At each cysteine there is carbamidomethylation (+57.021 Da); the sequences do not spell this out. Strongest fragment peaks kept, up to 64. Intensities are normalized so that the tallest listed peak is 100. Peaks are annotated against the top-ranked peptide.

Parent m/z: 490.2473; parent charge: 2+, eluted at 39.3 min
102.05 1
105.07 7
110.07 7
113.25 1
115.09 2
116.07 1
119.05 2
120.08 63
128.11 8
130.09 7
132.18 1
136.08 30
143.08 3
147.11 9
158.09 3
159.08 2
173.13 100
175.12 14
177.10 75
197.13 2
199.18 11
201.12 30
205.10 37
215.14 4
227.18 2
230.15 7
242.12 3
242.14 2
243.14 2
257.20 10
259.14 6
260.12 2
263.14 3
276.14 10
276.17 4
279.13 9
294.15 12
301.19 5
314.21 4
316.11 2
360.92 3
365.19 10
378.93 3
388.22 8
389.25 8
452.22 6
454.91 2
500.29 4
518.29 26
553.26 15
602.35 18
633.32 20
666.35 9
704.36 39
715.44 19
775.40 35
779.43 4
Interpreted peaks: 102.05 [imm(E)] | 115.09 [internal-AA-28] | 120.08 [imm(F)] | 143.08 [internal-AA] | 158.09 [y1-17] | 175.12 [y1] | 177.10 [a2] | 197.13 [internal-LT-18] | 205.10 [b2] | 215.14 [internal-LT] | 243.14 [internal-EL] | 259.14 [y2-17] | 276.14 [b3] | 276.17 [y2] | 316.11 [internal-ADE] | 389.25 [y3] | 500.29 [y4-18] | 518.29 [y4] | 633.32 [y5] | 704.36 [y6] | 775.40 [y7]
Top hit: GFAADELTR
Confidence: 0.99
PTMs: none
Formula: C42H66N12O15
Precursor mass error: +3.0 ppm
Bond coverage: 7 of 8
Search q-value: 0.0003
Protein: FAD:protein FMN transferase (HMPREF9195_02375, A0AA87NNT7)
Measured neutral mass: 978.480 Da
Stretches of unproven order: G1-F2
Another precursor seems to contribute: SIILTSAM(ox)K/2 at m/z 490.28, with 147.11 [y1] | 201.12 [b2] | 294.15 [y2] | 314.21 [b3] | 365.19 [y3] | 452.22 [y4] | 553.26 [y5] | 666.35 [y6] | 779.43 [y7]

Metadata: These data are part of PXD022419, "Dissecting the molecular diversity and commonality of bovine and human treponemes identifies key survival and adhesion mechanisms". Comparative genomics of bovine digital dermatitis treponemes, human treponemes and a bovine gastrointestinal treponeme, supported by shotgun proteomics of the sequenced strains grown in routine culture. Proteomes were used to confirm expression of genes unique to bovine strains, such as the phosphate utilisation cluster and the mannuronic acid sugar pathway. Recorded for this sample: material: cell pellet. enzyme=trypsin. The measurements were made on Q Exactive.